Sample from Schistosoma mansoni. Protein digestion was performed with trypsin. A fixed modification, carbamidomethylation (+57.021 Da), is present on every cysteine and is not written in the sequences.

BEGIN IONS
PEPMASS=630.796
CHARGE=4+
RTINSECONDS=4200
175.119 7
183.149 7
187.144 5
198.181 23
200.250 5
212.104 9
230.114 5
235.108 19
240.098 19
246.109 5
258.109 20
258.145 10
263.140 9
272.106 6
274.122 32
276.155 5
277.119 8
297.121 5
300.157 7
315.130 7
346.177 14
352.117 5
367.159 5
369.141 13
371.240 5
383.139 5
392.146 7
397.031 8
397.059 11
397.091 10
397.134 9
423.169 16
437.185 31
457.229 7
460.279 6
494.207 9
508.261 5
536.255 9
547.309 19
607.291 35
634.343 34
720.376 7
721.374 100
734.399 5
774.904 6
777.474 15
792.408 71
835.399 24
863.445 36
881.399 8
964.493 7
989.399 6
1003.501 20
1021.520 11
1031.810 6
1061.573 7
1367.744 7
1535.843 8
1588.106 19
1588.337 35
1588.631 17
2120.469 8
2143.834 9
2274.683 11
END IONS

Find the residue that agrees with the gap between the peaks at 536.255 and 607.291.
Gap 71.036: alanine (A), residue mass 71.037.

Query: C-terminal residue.
K, that is, lysine.

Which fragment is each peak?
721.37 y7+, 792.41 y8+, 863.45 y9+, 607.29 b5+, 634.34 y6+, 274.12 b2+, 437.19 b3+, 835.40 b7+, 1003.50 y11-H2O+, 258.11 internal-EQ, 240.10 internal-EQ-H2O, 547.31 y5+, 423.17 internal-CYV, 1021.52 y11+, 258.15 y2-H2O+, 494.21 internal-CYVA, 536.26 b4+, 263.14 internal-YV, 212.10 internal-GTA-H2O, 277.12 internal-FE, 964.49 y10+, 300.16 internal-ALD, 392.15 internal-DFE, 720.38 b6+, 460.28 y4+, 246.11 internal-ASS, 230.11 internal-GTA, 508.26 a4+, 276.16 y2+

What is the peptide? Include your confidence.
LCYVALDFEQEMGTAASSSALEK (confidence 0.99)

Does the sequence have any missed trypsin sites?
None were missed.

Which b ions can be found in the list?
b2, b3, b4, b5, b6 and b7.

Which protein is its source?
Actin-1 (P53470), residues 217 to 239 (other genes whose proteins hold it: 1).

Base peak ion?
Peak m/z 721.374 -> y7+: the last 7 residues (SSSALEK), charge 1+.